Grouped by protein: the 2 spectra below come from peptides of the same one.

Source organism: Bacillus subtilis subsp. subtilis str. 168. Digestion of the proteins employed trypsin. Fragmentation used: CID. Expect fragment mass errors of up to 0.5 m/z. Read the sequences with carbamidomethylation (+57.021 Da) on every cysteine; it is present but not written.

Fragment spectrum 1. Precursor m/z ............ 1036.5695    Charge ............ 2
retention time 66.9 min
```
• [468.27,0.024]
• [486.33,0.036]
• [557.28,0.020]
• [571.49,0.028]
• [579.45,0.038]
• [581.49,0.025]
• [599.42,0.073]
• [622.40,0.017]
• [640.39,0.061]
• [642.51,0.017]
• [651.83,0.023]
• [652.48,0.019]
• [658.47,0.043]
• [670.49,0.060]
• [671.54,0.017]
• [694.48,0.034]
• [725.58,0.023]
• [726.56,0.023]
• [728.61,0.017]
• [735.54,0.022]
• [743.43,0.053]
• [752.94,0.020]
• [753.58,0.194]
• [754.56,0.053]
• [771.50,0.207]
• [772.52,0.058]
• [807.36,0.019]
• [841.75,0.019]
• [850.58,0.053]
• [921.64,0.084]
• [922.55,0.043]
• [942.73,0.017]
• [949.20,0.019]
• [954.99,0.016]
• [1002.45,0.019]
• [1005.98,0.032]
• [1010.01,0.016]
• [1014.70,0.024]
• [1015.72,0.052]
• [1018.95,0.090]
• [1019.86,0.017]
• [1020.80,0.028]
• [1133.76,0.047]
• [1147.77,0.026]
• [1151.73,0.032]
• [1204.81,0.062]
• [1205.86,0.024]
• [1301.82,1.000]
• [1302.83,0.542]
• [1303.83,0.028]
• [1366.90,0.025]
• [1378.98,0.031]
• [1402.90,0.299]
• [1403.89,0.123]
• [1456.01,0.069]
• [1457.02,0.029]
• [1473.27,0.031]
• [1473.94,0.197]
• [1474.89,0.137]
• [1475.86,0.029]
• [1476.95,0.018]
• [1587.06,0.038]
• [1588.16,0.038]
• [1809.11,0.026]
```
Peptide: GISDLIATPGLINLDFADVK, probability 99%
Peak identities:
| m/z | ion |
|---|---|
| 468.27 | b5-H2O |
| 486.33 | b5 |
| 571.49 | a6 |
| 579.45 | y5 |
| 581.49 | b6-H2O |
| 599.42 | b6 |
| 652.48 | b7-H2O |
| 670.49 | b7 |
| 671.54 | b7 iso1 |
| 694.48 | y6 |
| 753.58 | b8-H2O |
| 771.50 | b8 |
| 772.52 | b8 iso1 |
| 921.64 | y8 |
| 922.55 | y8 iso1 |
| 1020.80 | b11-H2O |
| 1133.76 | b12-H2O |
| 1147.77 | y10 |
| 1151.73 | b12 |
| 1204.81 | y11 |
| 1205.86 | y11 iso1 |
| 1301.82 | y12 |
| 1302.83 | y12 iso1 |
| 1378.98 | b14 |
| 1402.90 | y13 |
| 1403.89 | y13 iso1 |
| 1456.01 | y14-H2O |
| 1457.02 | y14-H2O iso1 |
| 1473.94 | y14 |
| 1474.89 | y14 iso1 |
| 1587.06 | y15 |
| 1588.16 | y15 iso1 |
| 1809.11 | b18-H2O |

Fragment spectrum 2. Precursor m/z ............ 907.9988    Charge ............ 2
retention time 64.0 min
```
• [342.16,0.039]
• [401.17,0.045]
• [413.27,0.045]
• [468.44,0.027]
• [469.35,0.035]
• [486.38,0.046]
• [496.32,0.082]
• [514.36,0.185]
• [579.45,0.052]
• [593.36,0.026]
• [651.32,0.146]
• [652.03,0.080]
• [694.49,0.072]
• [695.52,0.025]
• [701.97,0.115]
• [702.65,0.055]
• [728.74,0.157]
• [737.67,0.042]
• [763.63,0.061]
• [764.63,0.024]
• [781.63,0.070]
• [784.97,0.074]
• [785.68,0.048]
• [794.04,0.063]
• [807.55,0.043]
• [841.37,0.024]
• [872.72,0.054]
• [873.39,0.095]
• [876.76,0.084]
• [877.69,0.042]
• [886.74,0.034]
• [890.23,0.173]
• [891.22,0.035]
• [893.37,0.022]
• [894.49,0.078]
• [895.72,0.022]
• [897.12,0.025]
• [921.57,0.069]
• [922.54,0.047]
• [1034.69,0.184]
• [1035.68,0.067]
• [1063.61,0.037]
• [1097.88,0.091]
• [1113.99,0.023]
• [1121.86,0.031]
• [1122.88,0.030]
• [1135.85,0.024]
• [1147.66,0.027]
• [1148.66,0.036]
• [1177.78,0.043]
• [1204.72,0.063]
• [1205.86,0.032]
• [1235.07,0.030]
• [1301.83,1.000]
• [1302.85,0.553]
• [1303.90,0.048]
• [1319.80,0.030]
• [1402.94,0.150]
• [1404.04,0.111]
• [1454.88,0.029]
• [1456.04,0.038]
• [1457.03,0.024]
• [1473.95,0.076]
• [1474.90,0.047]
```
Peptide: DLIATPGLINLDFADVK, probability 99%
Peak identities:
| m/z | ion |
|---|---|
| 413.27 | b4 |
| 486.38 | a5 |
| 496.32 | b5-H2O |
| 514.36 | b5 |
| 579.45 | y5 |
| 593.36 | b6-H2O |
| 694.49 | y6 |
| 695.52 | y6 iso1 |
| 701.97 | y13 2+ |
| 728.74 | y14-H2O 2+ |
| 737.67 | y14 2+ |
| 763.63 | b8-H2O |
| 764.63 | b8-H2O iso1 |
| 781.63 | b8 |
| 794.04 | y15 2+ |
| 807.55 | y7 |
| 876.76 | b9-H2O |
| 877.69 | b9-H2O iso1 |
| 921.57 | y8 |
| 922.54 | y8 iso1 |
| 1034.69 | y9 |
| 1035.68 | y9 iso1 |
| 1121.86 | b11 |
| 1147.66 | y10 |
| 1204.72 | y11 |
| 1205.86 | y11 iso1 |
| 1301.83 | y12 |
| 1302.85 | y12 iso1 |
| 1402.94 | y13 |
| 1404.04 | y13 iso1 |
| 1454.88 | b14 |
| 1473.95 | y14 |
| 1474.90 | y14 iso1 |

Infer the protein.
Cell division protein FtsZ (ftsZ, P17865).

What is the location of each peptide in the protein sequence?
GISDLIATPGLINLDFADVK (196-215), DLIATPGLINLDFADVK (199-215).

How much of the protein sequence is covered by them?
Of the 382 residues in the protein, the peptides cover 20, or 5%.